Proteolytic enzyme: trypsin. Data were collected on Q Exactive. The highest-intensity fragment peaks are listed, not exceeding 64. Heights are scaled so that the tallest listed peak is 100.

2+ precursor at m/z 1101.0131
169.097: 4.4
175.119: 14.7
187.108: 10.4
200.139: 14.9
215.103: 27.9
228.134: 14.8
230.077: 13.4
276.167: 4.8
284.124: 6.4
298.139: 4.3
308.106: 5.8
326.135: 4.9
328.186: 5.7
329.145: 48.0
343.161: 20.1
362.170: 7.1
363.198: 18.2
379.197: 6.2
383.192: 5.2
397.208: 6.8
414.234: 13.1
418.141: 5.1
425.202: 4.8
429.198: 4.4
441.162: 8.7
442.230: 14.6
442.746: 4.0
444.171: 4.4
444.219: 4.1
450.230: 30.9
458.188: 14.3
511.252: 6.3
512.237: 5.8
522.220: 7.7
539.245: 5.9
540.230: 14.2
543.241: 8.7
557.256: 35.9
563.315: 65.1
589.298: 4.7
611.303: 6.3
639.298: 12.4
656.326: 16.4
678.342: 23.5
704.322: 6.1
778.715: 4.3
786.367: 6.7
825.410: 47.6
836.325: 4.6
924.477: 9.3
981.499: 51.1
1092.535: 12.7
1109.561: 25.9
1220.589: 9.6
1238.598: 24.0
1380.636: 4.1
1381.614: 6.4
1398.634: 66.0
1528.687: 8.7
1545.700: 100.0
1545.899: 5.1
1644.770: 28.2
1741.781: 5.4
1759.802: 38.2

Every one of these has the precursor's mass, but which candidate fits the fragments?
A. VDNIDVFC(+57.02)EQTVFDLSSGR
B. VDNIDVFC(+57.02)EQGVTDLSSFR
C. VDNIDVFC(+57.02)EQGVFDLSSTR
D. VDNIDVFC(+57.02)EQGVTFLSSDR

C: VDNIDVFC(+57.02)EQGVFDLSSTR. For the b and y ions, the match counts are 13 for A, 15 for B, 20 for C and 15 for D.

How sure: 0.99
Interpreted peaks:
- y(1), 175.12
- y(2), 276.17
- y(3), 363.20
- y(4), 450.23
- y(5), 563.32
- y(6), 678.34
- y(7), 825.41
- y(8), 924.48
- y(9), 981.50
- y(10), 1109.56
- y(11), 1238.60
- y(12), 1398.63
- y(13), 1545.70
- y(14), 1644.77
- y(15), 1759.80
- b(2), 215.10
- b(3), 329.15
- b(4), 442.23
- b(5), 557.26
- b(6), 656.33
- y(10)-NH3, 1092.54
- y(11)-H2O, 1220.59
- y(12)-NH3, 1381.61
- y(15)-H2O, 1741.78
- b(4)-NH3, 425.20
- b(5)-H2O, 539.25
- b(5)-NH3, 540.23
- b(6)-NH3, 639.30
- b(7)-NH3, 786.37
- a(2), 187.11
- a(4), 414.23
- internal-NI-CO, 200.14
- internal-NI, 228.13
- internal-DN, 230.08
- internal-FC(+57.02), 308.11
- internal-IDV, 328.19
- internal-DNI, 343.16
- internal-DVF, 362.17
- internal-C(+57.02)EQ, 418.14
- internal-DNID, 458.19